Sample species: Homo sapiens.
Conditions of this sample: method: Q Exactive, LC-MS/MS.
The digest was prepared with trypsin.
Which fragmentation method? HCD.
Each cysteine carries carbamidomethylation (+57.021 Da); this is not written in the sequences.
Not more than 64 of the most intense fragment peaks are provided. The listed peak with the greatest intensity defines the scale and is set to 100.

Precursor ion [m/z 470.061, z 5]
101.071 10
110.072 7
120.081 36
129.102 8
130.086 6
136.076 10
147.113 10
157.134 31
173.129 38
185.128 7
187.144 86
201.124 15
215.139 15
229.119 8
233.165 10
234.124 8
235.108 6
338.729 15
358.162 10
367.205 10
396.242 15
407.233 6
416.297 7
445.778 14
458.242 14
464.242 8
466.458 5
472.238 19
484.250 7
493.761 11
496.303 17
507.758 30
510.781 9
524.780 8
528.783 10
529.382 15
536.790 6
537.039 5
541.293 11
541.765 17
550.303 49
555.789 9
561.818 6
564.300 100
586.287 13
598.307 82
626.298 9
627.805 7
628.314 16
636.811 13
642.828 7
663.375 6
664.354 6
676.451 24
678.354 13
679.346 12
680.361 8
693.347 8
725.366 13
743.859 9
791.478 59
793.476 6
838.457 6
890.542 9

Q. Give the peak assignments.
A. 120.081 imm F | 129.102 y(1)-H2O | 130.086 y(1)-NH3 | 147.113 y(1) | 157.134 a(2) | 173.129 internal SI-CO | 185.128 b(2) | 201.124 internal SI | 338.729 y(5)²⁺ | 396.242 y(6)²⁺ | 407.233 y(10)³⁺ | 416.297 y(3) | 445.778 y(7)²⁺ | 464.242 b(8)²⁺ | 466.458 p-H2O⁵⁺ | 496.303 y(8)²⁺ | 507.758 b(9)²⁺ | 529.382 y(4) | 555.789 b(10)-NH3²⁺ | 561.818 y(9)²⁺ | 564.300 b(10)²⁺ | 676.451 y(5) | 791.478 y(6) | 890.542 y(7)

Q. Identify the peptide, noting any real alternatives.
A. ALNRNSDRSIPMTVDFIRLK (almost certain, 99%)

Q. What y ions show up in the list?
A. y1, y3, y4, y5, y6, y7, y8, y9 and y10.